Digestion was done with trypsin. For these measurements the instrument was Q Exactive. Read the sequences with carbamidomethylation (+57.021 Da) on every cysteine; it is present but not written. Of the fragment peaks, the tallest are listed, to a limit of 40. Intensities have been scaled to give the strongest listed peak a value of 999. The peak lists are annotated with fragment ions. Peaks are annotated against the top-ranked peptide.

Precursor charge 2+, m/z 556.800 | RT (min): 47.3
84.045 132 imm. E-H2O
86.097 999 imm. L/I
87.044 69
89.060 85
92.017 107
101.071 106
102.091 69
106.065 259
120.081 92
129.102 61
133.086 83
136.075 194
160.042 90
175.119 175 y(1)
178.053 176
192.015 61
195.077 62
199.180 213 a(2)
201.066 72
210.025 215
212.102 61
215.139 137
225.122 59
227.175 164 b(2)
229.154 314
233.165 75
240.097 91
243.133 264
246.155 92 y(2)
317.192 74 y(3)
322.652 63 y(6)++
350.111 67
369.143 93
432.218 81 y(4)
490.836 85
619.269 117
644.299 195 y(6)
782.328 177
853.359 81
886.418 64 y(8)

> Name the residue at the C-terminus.
Arginine, written R.

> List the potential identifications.
LLIEPDDAAR [0.99]

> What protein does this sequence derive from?
Carboxylic ester hydrolase (MSMEG_3667, A0QYI2), residues 249 to 258.

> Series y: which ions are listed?
y1, y2, y3, y4, y6 and y8.

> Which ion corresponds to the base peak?
m/z 86.097 is assigned as imm. L/I, that is, the immonium ion of leucine or isoleucine.